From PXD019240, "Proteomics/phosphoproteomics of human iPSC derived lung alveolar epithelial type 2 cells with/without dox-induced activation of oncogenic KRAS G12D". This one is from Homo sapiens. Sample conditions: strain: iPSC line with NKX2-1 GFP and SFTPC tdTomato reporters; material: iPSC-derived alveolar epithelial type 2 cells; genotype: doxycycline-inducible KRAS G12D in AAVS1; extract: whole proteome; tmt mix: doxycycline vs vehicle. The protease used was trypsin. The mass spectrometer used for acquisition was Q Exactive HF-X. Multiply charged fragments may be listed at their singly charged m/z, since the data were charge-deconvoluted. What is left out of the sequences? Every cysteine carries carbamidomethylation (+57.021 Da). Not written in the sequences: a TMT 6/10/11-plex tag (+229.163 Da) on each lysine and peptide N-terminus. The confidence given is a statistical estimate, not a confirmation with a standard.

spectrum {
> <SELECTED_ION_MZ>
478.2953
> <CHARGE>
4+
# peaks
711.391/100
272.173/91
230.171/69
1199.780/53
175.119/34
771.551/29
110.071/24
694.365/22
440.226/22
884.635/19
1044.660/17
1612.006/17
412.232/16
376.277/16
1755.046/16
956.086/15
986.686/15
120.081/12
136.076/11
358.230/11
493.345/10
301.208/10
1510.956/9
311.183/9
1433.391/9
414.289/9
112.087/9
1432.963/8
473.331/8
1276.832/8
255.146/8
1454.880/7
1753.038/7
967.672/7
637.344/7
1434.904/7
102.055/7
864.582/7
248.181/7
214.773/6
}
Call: AIKITVDGPREPR [99%]
Mods: only the fixed ones | Chemical formula: C79[13C]8H150N22[15N]2O23 | Calculated monoisotopic mass: 1909.1515 Da | Precursor error: +0.3 ppm | Intensity explained: 67% | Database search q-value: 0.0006 | Taxon: Homo sapiens | Residues the ladder does not order: V6-D7, G8-E11
Explained peaks: {"711.391": "y6", "272.173": "y2", "230.171": "intact tag", "1199.780": "b7", "175.119": "y1", "771.551": "b3", "694.365": "y6-NH3", "440.226": "internal GPRE", "884.635": "b4", "493.345": "b5^2+", "301.208": "b1", "311.183": "internal GPR", "414.289": "b2", "112.087": "imm. R-NH3", "255.146": "y2-NH3", "967.672": "b5-H2O", "637.344": "y5-NH3", "102.055": "imm. E"}